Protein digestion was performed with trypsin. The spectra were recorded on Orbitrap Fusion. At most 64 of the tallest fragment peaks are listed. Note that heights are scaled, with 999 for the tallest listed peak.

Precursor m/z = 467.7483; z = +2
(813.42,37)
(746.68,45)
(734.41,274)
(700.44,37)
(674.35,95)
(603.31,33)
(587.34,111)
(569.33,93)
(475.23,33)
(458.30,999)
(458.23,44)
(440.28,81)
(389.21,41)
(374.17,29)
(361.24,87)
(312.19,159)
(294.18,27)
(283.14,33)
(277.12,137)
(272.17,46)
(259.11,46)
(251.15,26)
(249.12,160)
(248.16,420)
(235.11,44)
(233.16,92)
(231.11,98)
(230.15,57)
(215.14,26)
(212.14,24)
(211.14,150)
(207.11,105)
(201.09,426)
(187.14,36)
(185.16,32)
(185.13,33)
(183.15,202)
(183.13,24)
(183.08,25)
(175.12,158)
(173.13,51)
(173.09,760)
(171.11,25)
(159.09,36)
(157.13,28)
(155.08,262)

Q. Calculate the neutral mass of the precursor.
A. The value is 933.482 Da, the product of (m/z − 1.00728) and 2.

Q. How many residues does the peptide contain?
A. It has 8 residues.

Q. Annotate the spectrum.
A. a2 173.09, b2-H2O 183.08, PL-CO internal 183.15, LT-CO internal 187.14, b2 201.09, PL internal 211.14, LT internal 215.14, y2-H2O 230.15, y2 248.16, EF-CO internal 249.12, EF-H2O internal 259.11, EF internal 277.12, PLT-H2O internal 294.18, PLT internal 312.19, y3 361.24, FEP internal 374.17, y4-H2O 440.28, y4 458.30, y5-H2O 569.33, y5 587.34, y6 734.41

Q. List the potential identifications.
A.
* AEFEPLTK, confident

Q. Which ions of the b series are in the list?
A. b2.